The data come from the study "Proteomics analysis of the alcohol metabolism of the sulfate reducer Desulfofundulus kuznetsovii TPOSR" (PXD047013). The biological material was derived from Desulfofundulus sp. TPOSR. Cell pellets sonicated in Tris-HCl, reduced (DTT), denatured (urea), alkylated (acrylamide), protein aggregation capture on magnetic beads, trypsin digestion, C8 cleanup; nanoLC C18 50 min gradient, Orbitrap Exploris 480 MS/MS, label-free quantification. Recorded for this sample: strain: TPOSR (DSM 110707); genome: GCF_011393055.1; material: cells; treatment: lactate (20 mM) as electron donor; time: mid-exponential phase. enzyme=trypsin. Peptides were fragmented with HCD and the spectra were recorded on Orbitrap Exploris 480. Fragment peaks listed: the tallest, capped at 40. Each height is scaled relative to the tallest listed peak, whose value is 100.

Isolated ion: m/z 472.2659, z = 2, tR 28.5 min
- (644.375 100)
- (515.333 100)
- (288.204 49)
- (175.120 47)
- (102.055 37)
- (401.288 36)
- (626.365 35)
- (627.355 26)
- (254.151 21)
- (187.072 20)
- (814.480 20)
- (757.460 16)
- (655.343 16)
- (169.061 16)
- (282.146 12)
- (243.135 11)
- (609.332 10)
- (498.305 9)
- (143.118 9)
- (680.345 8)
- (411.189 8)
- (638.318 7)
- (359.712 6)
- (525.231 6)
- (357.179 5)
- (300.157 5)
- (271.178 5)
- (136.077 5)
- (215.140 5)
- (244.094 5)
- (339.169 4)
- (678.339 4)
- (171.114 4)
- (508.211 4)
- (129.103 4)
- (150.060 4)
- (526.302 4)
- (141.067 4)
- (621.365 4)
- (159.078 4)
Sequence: EGLENILR [99%]
Modified residues: none | Formula: C40H70N12O14 | Error: +4.0 ppm | Bond coverage: 7 of 7 | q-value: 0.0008
Fragment assignments:
- (644.375 100) <y5>
- (515.333 100) <y4>
- (288.204 49) <y2>
- (175.120 47) <y1>
- (102.055 37) <a1>
- (401.288 36) <y3>
- (626.365 35) <y5-H2O>
- (627.355 26) <unassigned>
- (254.151 21) <unassigned>
- (187.072 20) <b2>
- (814.480 20) <y7>
- (757.460 16) <y6>
- (655.343 16) <unassigned>
- (169.061 16) <b2-H2O>
- (282.146 12) <b3-H2O>
- (243.135 11) <int. LE>
- (609.332 10) <unassigned>
- (498.305 9) <y4-NH3>
- (143.118 9) <int. GL-CO>
- (680.345 8) <unassigned>
- (411.189 8) <b4-H2O>
- (638.318 7) <b6-H2O>
- (359.712 6) <unassigned>
- (525.231 6) <b5-H2O>
- (357.179 5) <int. LEN>
- (300.157 5) <b3>
- (271.178 5) <y2-NH3>
- (136.077 5) <unassigned>
- (215.140 5) <int. LE-CO>
- (244.094 5) <int. EN>
- (339.169 4) <int. LEN-H2O>
- (678.339 4) <unassigned>
- (171.114 4) <int. GL>
- (508.211 4) <unassigned>
- (129.103 4) <unassigned>
- (150.060 4) <unassigned>
- (526.302 4) <unassigned>
- (141.067 4) <unassigned>
- (621.365 4) <unassigned>
- (159.078 4) <a2>